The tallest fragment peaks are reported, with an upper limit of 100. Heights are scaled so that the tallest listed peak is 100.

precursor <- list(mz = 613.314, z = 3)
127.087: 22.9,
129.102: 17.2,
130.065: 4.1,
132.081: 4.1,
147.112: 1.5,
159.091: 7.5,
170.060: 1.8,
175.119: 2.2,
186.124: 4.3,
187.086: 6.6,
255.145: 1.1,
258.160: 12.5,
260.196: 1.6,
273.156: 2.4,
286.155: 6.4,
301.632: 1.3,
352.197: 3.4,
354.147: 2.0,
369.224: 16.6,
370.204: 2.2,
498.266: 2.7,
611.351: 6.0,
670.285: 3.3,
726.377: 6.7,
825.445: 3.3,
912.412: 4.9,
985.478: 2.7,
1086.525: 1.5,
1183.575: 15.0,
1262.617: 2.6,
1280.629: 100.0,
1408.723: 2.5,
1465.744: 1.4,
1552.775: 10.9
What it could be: {"VWSGKPPTC[Carbamidomethyl]VDLEPPR": 0.98}
PTMs: carbamidomethylation on C9 | Theoretical neutral mass: 1836.9193 Da | Matched intensity: 75% | Bond coverage: 13 of 15
Assignments: y_11 (1280.629) | y_3 (369.224) | y_10 (1183.575) | a_2 (258.160) | y_14 (1552.775) | immonium W (159.091) | y_6 (726.377) | b_2 (286.155) | y_5 (611.351) | int. GK (186.124) | y_3-NH3 (352.197) | y_7 (825.445) | int. PPTC[Carbamidomethyl]VD (670.285) | y_8 (985.478) | y_4 (498.266) | y_11-H2O (1262.617) | y_12 (1408.723) | int. SGK (273.156) | y_1 (175.119) | y_9 (1086.525) | y_13 (1465.744) | y_2-NH3 (255.145)

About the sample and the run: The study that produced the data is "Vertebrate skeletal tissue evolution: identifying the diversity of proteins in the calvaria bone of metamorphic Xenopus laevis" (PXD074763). Origin (species): Xenopus laevis. The sample: material: calvaria bone (frontoparietal); time: stage NF60 (metamorphic tadpole). Digest: trypsin. The data come from Q Exactive HF-X. Multiply charged fragments may be listed at their singly charged m/z, since the data were charge-deconvoluted.